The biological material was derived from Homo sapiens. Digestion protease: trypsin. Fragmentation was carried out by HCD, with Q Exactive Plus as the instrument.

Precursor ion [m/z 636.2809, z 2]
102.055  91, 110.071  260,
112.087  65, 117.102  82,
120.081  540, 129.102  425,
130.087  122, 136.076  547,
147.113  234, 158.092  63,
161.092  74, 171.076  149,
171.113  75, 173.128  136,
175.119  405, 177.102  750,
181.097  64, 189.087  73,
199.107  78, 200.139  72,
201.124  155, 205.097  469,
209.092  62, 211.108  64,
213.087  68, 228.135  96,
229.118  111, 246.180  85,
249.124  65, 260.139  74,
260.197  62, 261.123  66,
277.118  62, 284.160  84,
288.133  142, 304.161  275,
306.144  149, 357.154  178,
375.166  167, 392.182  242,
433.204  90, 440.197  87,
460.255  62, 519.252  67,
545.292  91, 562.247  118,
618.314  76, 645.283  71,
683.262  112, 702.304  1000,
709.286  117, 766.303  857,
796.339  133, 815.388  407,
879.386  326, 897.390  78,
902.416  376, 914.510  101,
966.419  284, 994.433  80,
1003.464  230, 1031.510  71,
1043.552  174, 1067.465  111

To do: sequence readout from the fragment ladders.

Converting the precursor at m/z 636.2809 (2+) to neutral mass gives 1270.547 Da.

Take water plus a proton (19.018) as the start and read the y series from the C-terminus:
y1 175.119: +156.101 = R
y2 304.161: +129.042 = E
y3 433.204: +129.043 = E
y4 562.247: +129.043 = E
y5 709.286: +147.039 = M(+15.99)
y6 766.303: +57.017 = G
y7 879.386: +113.083 = L/I
y8 966.419: +87.033 = S
y9 1067.465: +101.046 = T
MH+ - last y ion: 204.09 = a mass that would fit F + G

Starting from a proton (1.007), the b series reads from the N-terminus:
b2 205.097: +204.090 = a mass that would fit F + G
b3 306.144: +101.047 = T

These steps get as far as <gap 204.090>TSLGM[+15.9949]EEER, leaving the gaps open. L is written for L/I.

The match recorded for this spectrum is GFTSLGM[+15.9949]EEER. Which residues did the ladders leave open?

The gap of 204.090 is GF, calculated 204.090.
Its calculated mass is 1270.550 Da, and the precursor gives 1270.547.

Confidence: confident
What each peak is: 102.06 immonium E, 112.09 immonium R-NH3, 120.08 immonium F, 158.09 y1-NH3+, 161.09 int. TS-CO, 171.08 int. TS-H2O, 171.11 int. LG, 173.13 int. SL-CO, 175.12 y1+, 177.10 a2+, 189.09 int. TS, 201.12 int. SL, 205.10 b2+, 249.12 int. FT, 288.13 b3-H2O+, 304.16 y2+, 306.14 b3+, 375.17 b4-H2O+, 433.20 y3+, 440.20 y7++, 562.25 y4+, 645.28 y5-CH4SO+, 702.30 y6-CH4SO+, 709.29 y5+, 766.30 y6+, 815.39 y7-CH4SO+, 879.39 y7+, 902.42 y8-CH4SO+, 966.42 y8+, 1003.46 y9-CH4SO+, 1067.47 y9+